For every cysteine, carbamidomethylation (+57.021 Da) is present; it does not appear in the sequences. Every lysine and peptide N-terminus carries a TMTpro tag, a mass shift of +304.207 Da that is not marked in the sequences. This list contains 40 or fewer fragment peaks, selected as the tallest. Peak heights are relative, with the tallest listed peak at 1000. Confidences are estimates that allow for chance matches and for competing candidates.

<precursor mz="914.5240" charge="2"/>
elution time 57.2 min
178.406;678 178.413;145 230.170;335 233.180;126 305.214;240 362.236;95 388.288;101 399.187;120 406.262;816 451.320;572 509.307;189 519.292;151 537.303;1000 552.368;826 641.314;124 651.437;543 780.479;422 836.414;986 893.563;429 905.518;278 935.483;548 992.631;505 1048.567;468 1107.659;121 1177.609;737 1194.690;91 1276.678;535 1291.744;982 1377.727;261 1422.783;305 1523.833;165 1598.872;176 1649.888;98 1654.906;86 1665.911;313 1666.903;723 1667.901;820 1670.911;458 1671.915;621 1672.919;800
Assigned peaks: 537.303 (b2), 836.414 (b5), 1291.744 (y9), 552.368 (y2), 406.262 (b1), 1177.609 (b8), 451.320 (y1), 935.483 (b6), 651.437 (y3), 1276.678 (b9), 992.631 (y6), 1048.567 (b7), 893.563 (y5), 780.479 (y4), 1422.783 (y10), 905.518 (prec-H2O^2), 1377.727 (b10), 305.214 (tag ion), 509.307 (a2), 519.292 (b2-H2O), 641.314 (int PSDVLE), 1107.659 (y7), 399.187 (int PSDV), 1194.690 (y8)
Peptide candidates: {"TMPSDVLEVTK": "firm, 99%"}
Mods: only the fixed ones; Precursor mass error: +1.4 ppm; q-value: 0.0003; Source protein: Eukaryotic initiation factor 4A-I (EIF4A1, P60842); Organism: Homo sapiens; Precursor neutral mass: 1827.033 Da; Specificity: one end was not made by the enzyme; Stretches of unproven order: none

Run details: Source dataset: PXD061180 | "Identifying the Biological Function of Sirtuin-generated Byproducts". The specimen is from Homo sapiens. Sample details: strain: HCT116; material: cell lysate; extract: soluble fraction after 48-58 °C heat gradient; multiplexed treatments: water control, O-acetyl-ADP-ribose, ADP-ribose, nicotinamide, NAD, AMP (1 mM each). Proteins were subjected to digestion with trypsin. Precursors were fragmented using HCD; instrument: Orbitrap Fusion Lumos.